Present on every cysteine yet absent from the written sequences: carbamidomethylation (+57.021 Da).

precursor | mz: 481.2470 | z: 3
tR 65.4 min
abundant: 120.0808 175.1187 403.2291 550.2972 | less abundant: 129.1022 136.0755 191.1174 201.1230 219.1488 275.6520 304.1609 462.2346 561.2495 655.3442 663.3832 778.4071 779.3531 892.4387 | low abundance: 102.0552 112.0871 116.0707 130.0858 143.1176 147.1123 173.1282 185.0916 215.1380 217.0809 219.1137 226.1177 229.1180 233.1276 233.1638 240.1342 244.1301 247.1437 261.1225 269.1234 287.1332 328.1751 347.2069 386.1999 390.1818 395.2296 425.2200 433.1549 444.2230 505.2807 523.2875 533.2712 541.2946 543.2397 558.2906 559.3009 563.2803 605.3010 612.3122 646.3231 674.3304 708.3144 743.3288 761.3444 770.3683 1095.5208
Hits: {"AFKDTTDIFVER": "very high"}
Formula: C65H100N16O21; Calculated monoisotopic mass: 1440.7249 Da; Source protein: adenine phosphoribosyltransferase (AXG93_2446s1210, A0A176W6W9); Neutral mass: 1440.719 Da; Residues whose order the peaks leave open: A1-F2
Interpreted peaks: 175.1187 y1, 304.1609 y2, 403.2291 y3, 550.2972 y4, 275.6520 y4²⁺, 663.3832 y5, 778.4071 y6, 1095.5208 y9, 612.3122 y10²⁺, 219.1137 b2, 347.2069 b3, 462.2346 b4, 563.2803 b5, 779.3531 b7, 390.1818 b7²⁺, 892.4387 b8, 287.1332 y2-NH3, 386.1999 y3-NH3, 533.2712 y4-NH3, 444.2230 b4-H2O, 646.3231 b6-H2O, 761.3444 b7-H2O, 191.1174 a2, 201.1230 DI-CO internal, 217.0809 DT internal, 219.1488 FV-CO internal, 229.1180 DI internal, 244.1301 KD internal, 247.1437 FV internal, 433.1549 DTTD internal, 102.0552 imm(E), 112.0871 imm(R-NH3), 120.0808 imm(F)
Probable co-eluting peptide: EKLSTIDPYFTK (3+, m/z 481.26): 147.1123 y1, 395.2296 y3, 558.2906 y4, 655.3442 y5, 770.3683 y6

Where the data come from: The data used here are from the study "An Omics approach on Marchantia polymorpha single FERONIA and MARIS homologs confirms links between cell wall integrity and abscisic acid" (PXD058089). Sampled organism(s): Marchantia polymorpha. The sample: run type: fraction series; material: thallus with rhizoids; pooled conditions: Tak-1, Tak-2, Mpfer-1, Mpmri-1; extract: strong cation exchange fractionation; fraction: SCX fraction 8. Proteins were digested with trypsin. Note that the data were acquired on Q Exactive Plus with HCD fragmentation.